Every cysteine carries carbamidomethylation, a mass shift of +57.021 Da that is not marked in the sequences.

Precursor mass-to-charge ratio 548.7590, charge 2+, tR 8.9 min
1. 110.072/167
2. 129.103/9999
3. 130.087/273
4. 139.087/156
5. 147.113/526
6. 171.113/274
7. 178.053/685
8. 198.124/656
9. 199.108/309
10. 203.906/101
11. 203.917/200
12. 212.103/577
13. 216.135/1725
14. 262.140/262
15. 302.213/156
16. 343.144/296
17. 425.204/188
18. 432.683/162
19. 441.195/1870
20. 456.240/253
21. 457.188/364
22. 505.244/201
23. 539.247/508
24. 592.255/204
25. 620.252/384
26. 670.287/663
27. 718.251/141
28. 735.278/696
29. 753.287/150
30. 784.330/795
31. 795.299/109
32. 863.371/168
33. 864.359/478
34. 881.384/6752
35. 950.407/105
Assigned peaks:
129.10	y1-H2O
130.09	y1-NH3
147.11	y1
198.12	b2-H2O
199.11	b2-NH3
212.10	int(PN)
216.14	b2
262.14	y2
343.14	int(PNM)
425.20	y3
432.68	y7-NH3++
441.20	y7++
457.19	int(PNMN)
505.24	y8++
539.25	y4
620.25	int(PNMNY)
670.29	y5
735.28	int(PNMNYD)
784.33	y6
863.37	y7-H2O
864.36	y7-NH3
881.38	y7
950.41	b8
Suggested sequence: SKPNMNYDK
Match confidence: almost certain
Precursor mass error: +1.4 ppm | Explained intensity: 92% | Cleavages seen: 8 of 8 | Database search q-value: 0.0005 | Stretches of unproven order: none

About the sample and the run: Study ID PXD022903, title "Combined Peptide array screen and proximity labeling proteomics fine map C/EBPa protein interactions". Taxon: Homo sapiens. Experimental condition: strain: NB4; material: cells; extract: neutravidin pulldown of biotinylated proteins; method: BioID, label-free DDA, Q Exactive HF-X. Digest: trypsin. Precursors were fragmented using HCD.